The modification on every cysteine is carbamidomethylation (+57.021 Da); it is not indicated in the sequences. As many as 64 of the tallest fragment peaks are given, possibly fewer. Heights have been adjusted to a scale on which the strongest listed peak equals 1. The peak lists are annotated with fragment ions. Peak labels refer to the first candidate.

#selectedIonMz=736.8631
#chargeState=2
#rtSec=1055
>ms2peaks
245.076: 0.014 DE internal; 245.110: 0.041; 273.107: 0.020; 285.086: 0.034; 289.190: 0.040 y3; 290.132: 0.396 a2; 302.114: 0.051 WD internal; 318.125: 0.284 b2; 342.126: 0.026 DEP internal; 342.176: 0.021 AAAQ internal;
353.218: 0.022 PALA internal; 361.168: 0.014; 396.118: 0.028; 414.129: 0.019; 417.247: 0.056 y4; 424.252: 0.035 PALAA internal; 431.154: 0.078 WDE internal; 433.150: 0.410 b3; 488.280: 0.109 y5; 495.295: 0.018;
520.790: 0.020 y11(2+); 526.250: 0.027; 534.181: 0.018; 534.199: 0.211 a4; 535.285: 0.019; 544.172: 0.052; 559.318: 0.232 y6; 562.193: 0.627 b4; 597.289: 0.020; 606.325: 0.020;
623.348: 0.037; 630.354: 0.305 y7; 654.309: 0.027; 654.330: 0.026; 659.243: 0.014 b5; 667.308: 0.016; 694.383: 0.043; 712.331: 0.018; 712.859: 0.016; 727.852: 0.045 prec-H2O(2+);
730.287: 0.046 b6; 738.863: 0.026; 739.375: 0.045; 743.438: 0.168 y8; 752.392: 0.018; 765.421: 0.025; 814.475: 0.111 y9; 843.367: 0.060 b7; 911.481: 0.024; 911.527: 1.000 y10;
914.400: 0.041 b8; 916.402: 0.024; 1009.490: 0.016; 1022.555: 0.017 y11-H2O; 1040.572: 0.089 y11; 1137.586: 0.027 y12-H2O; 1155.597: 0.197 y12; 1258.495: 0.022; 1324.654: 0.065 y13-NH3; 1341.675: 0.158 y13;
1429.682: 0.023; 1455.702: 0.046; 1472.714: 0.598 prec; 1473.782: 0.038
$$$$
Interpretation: MWDEPALAAAQAAK (almost certain)
PTMs: none | Formula: C65H101N17O20S | Error: -0.9 ppm | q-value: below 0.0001 | Observed mass: 1471.712 Da

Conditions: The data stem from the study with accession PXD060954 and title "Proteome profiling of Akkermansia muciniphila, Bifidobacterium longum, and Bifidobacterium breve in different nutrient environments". This sample is of Akkermansia muciniphila ATCC BAA-835 origin. Conditions of this sample: strain: ATCC BAA-835; treatment: monoculture; medium: BHI base medium; material: cell pellet; time: 24 h. Peptides were generated by digestion with trypsin. Tandem mass spectra were obtained on timsTOF Pro.